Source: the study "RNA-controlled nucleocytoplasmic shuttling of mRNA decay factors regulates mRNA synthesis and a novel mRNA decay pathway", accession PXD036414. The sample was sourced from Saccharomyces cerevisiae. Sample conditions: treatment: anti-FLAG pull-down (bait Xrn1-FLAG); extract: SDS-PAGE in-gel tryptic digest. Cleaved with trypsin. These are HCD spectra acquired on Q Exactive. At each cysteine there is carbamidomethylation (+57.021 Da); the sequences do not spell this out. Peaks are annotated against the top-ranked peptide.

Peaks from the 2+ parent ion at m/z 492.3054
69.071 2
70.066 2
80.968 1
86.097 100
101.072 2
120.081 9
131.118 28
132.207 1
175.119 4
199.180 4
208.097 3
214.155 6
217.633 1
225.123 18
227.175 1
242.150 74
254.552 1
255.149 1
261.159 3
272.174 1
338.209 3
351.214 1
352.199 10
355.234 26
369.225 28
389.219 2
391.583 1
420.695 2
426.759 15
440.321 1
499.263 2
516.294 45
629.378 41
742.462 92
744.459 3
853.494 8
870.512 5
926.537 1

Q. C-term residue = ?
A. R, that is, arginine.

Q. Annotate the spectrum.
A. imm(P) = 70.066; imm(L/I) = 86.097; imm(Q) = 101.072; imm(F) = 120.081; y1 = 175.119; internal LI-CO = 199.180; a2 = 214.155; b2-NH3 = 225.123; internal LI = 227.175; b2 = 242.150; y2-NH3 = 255.149; internal IF = 261.159; y2 = 272.174; b3-NH3 = 338.209; y3-H2O = 351.214; y3-NH3 = 352.199; b3 = 355.234; y3 = 369.225; y4-NH3 = 499.263; y4 = 516.294; y5 = 629.378; y6 = 742.462; y7-NH3 = 853.494

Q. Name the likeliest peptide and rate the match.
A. IQLIFPPR
Certainty: 0.99